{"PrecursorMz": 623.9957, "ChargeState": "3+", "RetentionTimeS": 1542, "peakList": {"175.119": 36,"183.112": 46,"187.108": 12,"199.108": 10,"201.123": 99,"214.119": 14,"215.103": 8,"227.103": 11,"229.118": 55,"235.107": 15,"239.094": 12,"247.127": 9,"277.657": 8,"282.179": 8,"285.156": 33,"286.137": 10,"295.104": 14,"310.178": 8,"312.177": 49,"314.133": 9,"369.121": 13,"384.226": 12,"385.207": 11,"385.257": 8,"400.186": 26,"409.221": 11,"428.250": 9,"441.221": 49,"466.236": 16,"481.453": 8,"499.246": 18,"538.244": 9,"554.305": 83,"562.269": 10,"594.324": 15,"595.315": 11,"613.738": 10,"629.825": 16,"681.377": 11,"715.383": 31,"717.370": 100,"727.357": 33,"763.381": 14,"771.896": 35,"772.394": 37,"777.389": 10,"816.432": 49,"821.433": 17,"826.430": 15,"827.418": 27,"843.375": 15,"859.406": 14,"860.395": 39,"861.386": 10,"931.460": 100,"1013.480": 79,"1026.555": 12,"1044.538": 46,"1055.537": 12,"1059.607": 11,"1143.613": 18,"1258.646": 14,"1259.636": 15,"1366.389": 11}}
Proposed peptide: EVVNK(ac)DVLDVYIEHR - 55% or (ac)-EVVNKDVLDVYIEHR - 45%
The fragments leave the site open.
Protein match: DNA replication licensing factor MCM7 (MCM7, P33993) | Location: 92-106 | Species: Homo sapiens
Marked peaks (best match): y1 (175.12); int DV-CO (187.11); a2 (201.12); int VN (214.12); int DV (215.10); b2 (229.12); y4^2 (277.66); int NK(ac) (285.16); int K(ac)D (286.14); b3-H2O (310.18); y2 (312.18); int VNK(ac) (384.23); int K(ac)DV (385.21); int NK(ac)D (400.19); y3 (441.22); y7^2 (466.24); y4 (554.31); b5-H2O (594.32); b5-NH3 (595.32); y10^2 (629.83); b12^2 (715.38); y5 (717.37); b6 (727.36); y12-NH3^2 (763.38); y12^2 (771.90); y12^2 iso1 (772.39); y6 (816.43); y13^2 (821.43); b7 (826.43); y7 (931.46); y8 (1044.54); y9 (1143.61); y10 (1258.65)

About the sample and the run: Species sampled: Homo sapiens. The sample: run type: fraction series; strain: Jurkat; material: cell lysate; extract: ubiquitinated peptides (COFRADIC enrichment); method: Q Exactive. The protease used was trypsin. Fragmentation was done with HCD.